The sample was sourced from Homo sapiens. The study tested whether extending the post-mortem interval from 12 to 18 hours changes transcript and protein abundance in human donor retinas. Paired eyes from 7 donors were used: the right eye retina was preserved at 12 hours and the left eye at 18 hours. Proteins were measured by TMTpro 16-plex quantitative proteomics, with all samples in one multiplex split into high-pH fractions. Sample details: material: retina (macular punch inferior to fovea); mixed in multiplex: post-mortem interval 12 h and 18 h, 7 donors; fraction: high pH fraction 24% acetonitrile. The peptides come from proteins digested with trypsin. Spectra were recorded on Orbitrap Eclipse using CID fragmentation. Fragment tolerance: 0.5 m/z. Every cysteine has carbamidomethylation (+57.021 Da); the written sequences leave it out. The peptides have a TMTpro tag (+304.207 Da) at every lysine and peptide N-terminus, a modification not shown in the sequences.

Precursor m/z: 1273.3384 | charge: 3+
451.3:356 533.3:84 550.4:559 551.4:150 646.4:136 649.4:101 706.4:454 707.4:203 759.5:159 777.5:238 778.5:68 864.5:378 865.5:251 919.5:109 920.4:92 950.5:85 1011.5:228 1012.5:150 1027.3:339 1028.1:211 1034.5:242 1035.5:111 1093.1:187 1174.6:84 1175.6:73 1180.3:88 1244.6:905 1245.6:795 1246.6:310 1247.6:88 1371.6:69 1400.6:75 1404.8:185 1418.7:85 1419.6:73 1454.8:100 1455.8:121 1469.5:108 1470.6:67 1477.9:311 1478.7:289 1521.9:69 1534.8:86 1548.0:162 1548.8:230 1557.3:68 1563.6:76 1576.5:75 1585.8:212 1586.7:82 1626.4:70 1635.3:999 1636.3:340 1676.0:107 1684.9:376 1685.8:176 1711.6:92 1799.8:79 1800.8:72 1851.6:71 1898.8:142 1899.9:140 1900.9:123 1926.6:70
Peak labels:
ion	m/z
y1 +K	451.3
y2 +V	550.4
y3 +V	649.4
y4 +G	706.4
y5 +A	777.5
y6 +S	864.5
y7 +F	1011.5
y8 +Y	1174.6
y10 +DE	1418.7
b2 +DI	533.3
b3 +L	646.4
b4 +L	759.5
b5 +C	919.5
b6 +D	1034.5
b8 +PI	1244.6
b10 +PL	1454.8
b13 +DTE	1799.8
b14²⁺ +V	950.5
b17²⁺ +TAL	1093.1
b23²⁺	1477.9
b26²⁺ +SAG	1585.8
y10-H2O	1400.6
b16-H2O²⁺	1027.3
b25-H2O²⁺	1548.0
b26-H2O²⁺	1576.5
y2+i	551.4
y4+i	707.4
y5+i	778.5
y6+i	865.5
y7+i	1012.5
b6+i	1035.5
y8+i	1175.6
b8+i	1245.6
y10+i	1419.6
b13+i	1800.8
First choice: DILLCDPIPLDTEVTALSEDEYFSAGVVK (near certain, 99%)
Elemental formula: C159[13C]14H275N33[15N]4O56S
Monoisotopic mass: 3816.9880 Da
Intensity explained: 61%
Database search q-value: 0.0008